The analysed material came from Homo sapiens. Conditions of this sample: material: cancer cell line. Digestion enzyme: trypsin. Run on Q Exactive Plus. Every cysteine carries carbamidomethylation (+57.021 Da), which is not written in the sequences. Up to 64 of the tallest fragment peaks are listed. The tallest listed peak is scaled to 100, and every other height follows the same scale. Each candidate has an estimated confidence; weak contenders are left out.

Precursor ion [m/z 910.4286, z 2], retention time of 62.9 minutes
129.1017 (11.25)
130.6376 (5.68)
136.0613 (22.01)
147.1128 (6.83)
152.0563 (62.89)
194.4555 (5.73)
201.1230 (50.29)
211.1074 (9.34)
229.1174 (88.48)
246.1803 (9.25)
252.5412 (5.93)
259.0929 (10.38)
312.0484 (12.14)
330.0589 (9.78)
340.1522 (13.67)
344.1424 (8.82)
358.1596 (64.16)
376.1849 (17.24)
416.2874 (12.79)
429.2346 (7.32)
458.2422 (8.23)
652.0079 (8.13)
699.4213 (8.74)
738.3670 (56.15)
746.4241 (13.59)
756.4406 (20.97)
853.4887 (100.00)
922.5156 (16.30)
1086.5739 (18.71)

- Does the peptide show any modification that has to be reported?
  Yes: phosphorylation on S8.

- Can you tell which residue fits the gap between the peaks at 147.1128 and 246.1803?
  The spacing of 99.0675 matches valine (V), whose residue mass is 99.0684.

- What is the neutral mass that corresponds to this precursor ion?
  1818.843 Da = 2 × (m/z − 1.00728).

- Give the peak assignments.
  y1 +K 147.1128, y2 +V 246.1803, y4 +GL 416.2874, y6 +PW 699.4213, y7 +G 756.4406, y8 +P 853.4887, b2 +VE 229.1174, b3 +E 358.1596, y1-H2O 129.1017, y9-H3PO4 922.5156, b2-H2O 211.1074, b3-H2O 340.1522, a2 201.1230, int(EE) 259.0929, int(VED) 344.1424

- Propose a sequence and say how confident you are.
  VEEVEDVS(+79.97)PGPWGLVK
Est. probability: 0.99